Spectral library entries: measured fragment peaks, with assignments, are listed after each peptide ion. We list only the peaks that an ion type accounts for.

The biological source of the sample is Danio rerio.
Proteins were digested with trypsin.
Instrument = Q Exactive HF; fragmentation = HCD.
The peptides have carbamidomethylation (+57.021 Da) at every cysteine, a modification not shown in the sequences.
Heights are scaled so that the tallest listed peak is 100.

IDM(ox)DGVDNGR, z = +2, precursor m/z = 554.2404
(175.120) 55 = y(1)
(201.124) 41 = a(2)
(229.120) 30 = b(2)
(346.184) 50 = y(3)
(461.212) 79 = y(4)
(465.698) 23 = y(9)-CH4SO++
(497.703) 22 = y(9)++
(617.304) 89 = y(6)
(732.331) 100 = y(7)
(815.364) 30 = y(8)-CH4SO
(879.367) 25 = y(8)
(930.395) 28 = y(9)-CH4SO
(994.392) 67 = y(9)
Estimated confidence: confident, 99%

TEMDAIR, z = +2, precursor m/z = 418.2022
(175.119) 31 = y(1)
(203.103) 69 = a(2)
(231.097) 35 = b(2)
(288.205) 6 = y(2)
(359.239) 33 = y(3)
(474.267) 32 = y(4)
(605.308) 100 = y(5)
(734.349) 16 = y(6)
Estimated confidence: confident, 99%